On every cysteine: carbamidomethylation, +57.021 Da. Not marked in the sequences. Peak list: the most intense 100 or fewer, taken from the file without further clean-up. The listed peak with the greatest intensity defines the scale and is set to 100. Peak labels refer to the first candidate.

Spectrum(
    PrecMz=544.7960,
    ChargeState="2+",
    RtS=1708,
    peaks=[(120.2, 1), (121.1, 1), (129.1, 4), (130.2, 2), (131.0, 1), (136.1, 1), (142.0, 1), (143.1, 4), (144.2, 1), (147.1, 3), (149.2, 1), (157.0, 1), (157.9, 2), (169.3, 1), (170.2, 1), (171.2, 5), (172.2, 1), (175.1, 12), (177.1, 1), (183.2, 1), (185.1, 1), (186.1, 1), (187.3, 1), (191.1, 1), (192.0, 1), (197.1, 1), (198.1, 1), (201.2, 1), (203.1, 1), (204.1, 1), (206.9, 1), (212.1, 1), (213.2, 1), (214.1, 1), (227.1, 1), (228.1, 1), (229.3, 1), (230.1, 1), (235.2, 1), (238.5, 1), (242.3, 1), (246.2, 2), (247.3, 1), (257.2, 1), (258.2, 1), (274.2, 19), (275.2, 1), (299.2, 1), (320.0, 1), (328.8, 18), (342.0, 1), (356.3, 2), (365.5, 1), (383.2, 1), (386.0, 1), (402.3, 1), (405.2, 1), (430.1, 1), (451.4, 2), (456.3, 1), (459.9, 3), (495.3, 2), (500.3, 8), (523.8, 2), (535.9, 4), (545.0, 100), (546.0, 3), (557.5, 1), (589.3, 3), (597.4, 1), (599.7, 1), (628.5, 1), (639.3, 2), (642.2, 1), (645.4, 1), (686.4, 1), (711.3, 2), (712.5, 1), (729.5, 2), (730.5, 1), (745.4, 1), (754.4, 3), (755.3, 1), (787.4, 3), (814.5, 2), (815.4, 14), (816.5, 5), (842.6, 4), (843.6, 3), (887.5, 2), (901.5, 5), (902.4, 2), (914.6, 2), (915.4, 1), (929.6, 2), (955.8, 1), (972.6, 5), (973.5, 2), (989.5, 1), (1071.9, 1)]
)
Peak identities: 274.2 y2, 328.8 y5++, 815.4 b7, 175.1 y1, 500.3 y4, 171.2 b2, 901.5 y7-NH3, 816.5 b7 M+1, 972.6 y8-NH3, 143.1 a2, 535.9 p-H2O++, 459.9 y7++, 787.4 a7, 754.4 y6-NH3, 589.3 b5, 639.3 y5-NH3, 495.3 y8++, 914.6 b8, 973.5 y8-NH3 M+1, 902.4 y7-NH3 M+1, 257.2 y2-NH3, 755.3 y6-NH3 M+1, 120.2 immonium F, 157.0 y1-H2O, 686.4 b6, 405.2 a4
Plausible peptides:
  VAFDRPEVR - 99%
PTMs: none; Molecular formula: C48H77N15O14; Theoretical neutral mass: 1087.5774 Da; Error: +0.0 ppm; Organism: Mycolicibacterium smegmatis; Order not shown by the fragments: F3-D4

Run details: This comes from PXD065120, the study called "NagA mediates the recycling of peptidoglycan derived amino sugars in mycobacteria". Derived from Mycolicibacterium smegmatis. Digested with trypsin. Source instrument: Orbitrap Fusion. MS2 resolution: low (0.5 m/z tolerance).